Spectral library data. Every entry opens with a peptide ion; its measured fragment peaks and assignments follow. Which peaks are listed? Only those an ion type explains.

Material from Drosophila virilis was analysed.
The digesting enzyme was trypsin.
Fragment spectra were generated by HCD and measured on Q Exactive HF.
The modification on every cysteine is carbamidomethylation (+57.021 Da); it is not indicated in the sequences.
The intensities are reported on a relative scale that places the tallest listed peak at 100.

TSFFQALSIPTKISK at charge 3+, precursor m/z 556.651
(120.081 87) imm. F
(129.103 16) y1-H2O
(161.092 28) a2
(189.087 23) b2
(234.144 9) y2
(276.134 20) internal FQ
(318.144 11) b3-H2O
(327.204 18) internal PTK
(337.217 9) y6 2+
(347.171 17) internal FQA
(440.287 18) internal IPTK
(527.323 9) internal PTKIS
(584.853 9) y11-NH3 2+
(655.415 7) y6-H2O
(673.425 100) y6
(786.508 7) y7
(795.401 6) b7
(873.541 31) y8
(986.628 8) y9
(1057.655 9) y10
ID confidence: 0.99